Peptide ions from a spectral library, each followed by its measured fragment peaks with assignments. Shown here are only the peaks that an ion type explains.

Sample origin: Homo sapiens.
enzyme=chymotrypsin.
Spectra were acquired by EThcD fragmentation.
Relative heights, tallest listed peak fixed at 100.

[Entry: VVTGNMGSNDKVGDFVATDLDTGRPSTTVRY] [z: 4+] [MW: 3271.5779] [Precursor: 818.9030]
Peak m/z	RelativeIntensity	Annotation
322.164	31	z2
486.257	30	internal-PSTTV
488.284	40	c5
619.319	23	c6
623.329	20	z5
676.346	49	c7
732.865	35	z13^2+
763.378	26	c8
791.398	20	y14^2+
868.443	18	z16^2+
877.422	57	c9
941.977	53	z17^2+
992.450	90	c10
1020.151	18	z29^3+
1036.853	91	c30^3+
1120.544	18	c11
1141.584	90	z21^2+
1199.096	59	z22^2+
1256.119	26	z23^2+
1276.637	17	c13
1282.625	22	c25^2+
1283.128	39	c25^2+ M+1
1299.635	44	z24^2+
1326.143	43	c26^2+
1336.154	43	y25^2+
1391.661	40	c14
1393.667	54	z26^2+
1450.685	22	z27^2+
1476.726	87	c29^2+
1554.776	37	c30^2+
1555.280	100	c30^2+ M+1
1809.885	31	c18
ID confidence: 99%

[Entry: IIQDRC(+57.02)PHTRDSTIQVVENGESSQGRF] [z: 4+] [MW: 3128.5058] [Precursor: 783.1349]
Peak m/z	RelativeIntensity	Annotation
372.262	14	c3
433.221	12	b7-H2O^2+
487.289	13	c4
578.283	14	z5
643.391	26	c5
647.846	100	c10^2+
665.315	23	z6
705.360	17	c11^2+
748.876	9	c12^2+
778.883	12	parent-NH3^4+
779.133	11	parent-NH3^4+ M+1
794.358	11	z7
799.400	11	c13^2+
851.380	15	z8
855.942	28	c14^2+
919.971	10	c15^2+
963.117	9	z25^3+
965.423	46	z9
994.496	40	c26^3+
996.982	22	z18^2+
1000.812	9	z26^3+
1019.042	8	c17^2+
1047.506	14	z19^2+
1083.561	71	c18^2+
1138.583	17	c9
1140.583	33	c19^2+
1169.094	17	c20^2+
1233.616	45	c21^2+
1277.131	31	c22^2+
1320.648	21	c23^2+
1322.633	15	z23^2+
1380.143	12	z24^2+
1380.645	31	z24^2+ M+1
1384.676	12	c24^2+
1413.188	39	c25^2+
1420.663	15	z13
1721.828	9	z16
1836.856	31	z17
ID confidence: 99%

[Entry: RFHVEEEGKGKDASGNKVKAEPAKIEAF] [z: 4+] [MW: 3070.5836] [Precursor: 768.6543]
Peak m/z	RelativeIntensity	Annotation
321.204	66	c2
557.332	67	c4
662.365	26	z6
686.375	56	c5
750.883	25	c13^2+
794.399	63	c14^2+
815.418	19	c6
822.909	44	c15^2+
879.934	43	c16^2+
887.973	29	y17^2+
888.470	49	y17^2+ M+1
908.493	19	c25^3+
943.985	24	c17^2+
944.468	27	c7
951.507	56	c26^3+
960.509	11	z9+H
972.517	11	z19^2+
975.186	23	c27^3+
975.521	47	y9
993.514	15	c18^2+
1001.483	16	c8
1036.570	24	z20^2+
1057.561	19	c19^2+
1065.081	16	z21^2+
1065.581	23	z21^2+ M+1
1093.079	25	c20^2+
1093.581	39	c20^2+ M+1
1186.600	17	c10
1194.123	49	z23^2+
1206.127	31	c22^2+
1241.646	13	c23^2+
1258.644	60	z24^2+
1314.694	14	c11
1314.754	23	z12
1375.719	31	y26-H2O^2+
1376.709	100	z26^2+
1426.756	30	c26^2+
1427.260	61	c26^2+ M+1
1429.806	19	z13+H
1450.244	13	z27^2+
1485.818	16	z14
1486.826	31	z14+H
1572.853	11	z15
ID confidence: 99%